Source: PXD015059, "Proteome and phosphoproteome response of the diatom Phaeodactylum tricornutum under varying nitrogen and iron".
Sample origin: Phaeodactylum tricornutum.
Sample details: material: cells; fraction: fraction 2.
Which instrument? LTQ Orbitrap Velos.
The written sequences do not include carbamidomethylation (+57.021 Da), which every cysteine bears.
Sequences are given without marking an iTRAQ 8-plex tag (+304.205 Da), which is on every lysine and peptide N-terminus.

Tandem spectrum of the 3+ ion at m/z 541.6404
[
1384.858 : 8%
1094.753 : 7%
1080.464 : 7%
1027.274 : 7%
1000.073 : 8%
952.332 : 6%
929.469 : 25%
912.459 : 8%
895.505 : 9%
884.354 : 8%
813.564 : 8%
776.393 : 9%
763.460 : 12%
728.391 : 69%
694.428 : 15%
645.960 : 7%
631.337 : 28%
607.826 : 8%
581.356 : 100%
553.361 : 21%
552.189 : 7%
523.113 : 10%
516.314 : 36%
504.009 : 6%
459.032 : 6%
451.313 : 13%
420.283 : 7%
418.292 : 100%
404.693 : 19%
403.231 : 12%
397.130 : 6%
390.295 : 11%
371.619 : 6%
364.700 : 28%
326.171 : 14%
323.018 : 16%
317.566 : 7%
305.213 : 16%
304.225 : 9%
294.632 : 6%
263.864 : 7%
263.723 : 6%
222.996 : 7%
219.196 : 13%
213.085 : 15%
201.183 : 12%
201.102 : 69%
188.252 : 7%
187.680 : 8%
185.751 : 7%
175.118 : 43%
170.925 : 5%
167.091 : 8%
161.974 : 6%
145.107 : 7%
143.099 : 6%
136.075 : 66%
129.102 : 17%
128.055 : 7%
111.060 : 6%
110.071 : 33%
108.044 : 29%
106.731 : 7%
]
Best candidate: LYISNPDLVER
Probability: 99%
Error: +0.7 ppm
Share of listed intensity explained: 57%
Precursor neutral mass: 1621.899 Da
Order taken from the database: S4-N5, V9-E10
Fragment annotation: 136.075 [imm(Y)] | 175.118 [y1] | 213.085 [internal-PD] | 305.213 [intact tag] | 326.171 [internal-PDL] | 364.700 [y6^2] | 390.295 [a1] | 403.231 [y3] | 418.292 [b1] | 516.314 [y4] | 553.361 [a2] | 581.356 [b2] | 631.337 [y5] | 694.428 [b3] | 728.391 [y6] | 763.460 [b4-18] | 895.505 [b5] | 912.459 [y8-17] | 929.469 [y8]